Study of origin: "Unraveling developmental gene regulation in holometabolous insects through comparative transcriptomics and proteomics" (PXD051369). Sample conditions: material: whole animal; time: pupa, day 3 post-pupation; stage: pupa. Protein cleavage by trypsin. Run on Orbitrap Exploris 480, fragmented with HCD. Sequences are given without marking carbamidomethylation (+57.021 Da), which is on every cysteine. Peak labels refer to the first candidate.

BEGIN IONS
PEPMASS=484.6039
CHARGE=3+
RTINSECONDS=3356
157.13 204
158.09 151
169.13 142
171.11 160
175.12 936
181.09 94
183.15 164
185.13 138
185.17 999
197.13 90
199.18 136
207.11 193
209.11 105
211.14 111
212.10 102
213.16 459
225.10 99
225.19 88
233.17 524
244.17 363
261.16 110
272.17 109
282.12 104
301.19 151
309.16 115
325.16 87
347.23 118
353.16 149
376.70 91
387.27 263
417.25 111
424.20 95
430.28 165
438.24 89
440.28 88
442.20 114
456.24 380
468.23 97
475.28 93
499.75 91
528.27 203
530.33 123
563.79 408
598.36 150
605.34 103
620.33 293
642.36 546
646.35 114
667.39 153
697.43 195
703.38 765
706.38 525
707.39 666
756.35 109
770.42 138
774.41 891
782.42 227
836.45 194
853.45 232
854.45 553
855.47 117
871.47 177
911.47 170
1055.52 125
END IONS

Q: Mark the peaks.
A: 157.13 -> internal LA-CO | 158.09 -> y1-NH3+ | 175.12 -> y1+ | 185.13 -> internal LA | 185.17 -> a2+ | 209.11 -> internal HA | 213.16 -> b2+ | 353.16 -> internal AGSH | 387.27 -> y3+ | 438.24 -> b10-H2O++ | 456.24 -> y9++ | 499.75 -> y10++ | 528.27 -> y11++ | 563.79 -> y12++ | 620.33 -> y13++ | 646.35 -> y6+ | 703.38 -> y7+ | 774.41 -> y8+ | 911.47 -> y9+ | 1055.52 -> y11+

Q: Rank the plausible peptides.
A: {"VLLAGSHAGSGDVLR": 0.99}
Looks chimeric with: TNNNNIDHLLER [z=3] - 417.25 -> y3+ | 530.33 -> y4+ | 667.39 -> y5+ | 782.42 -> y6+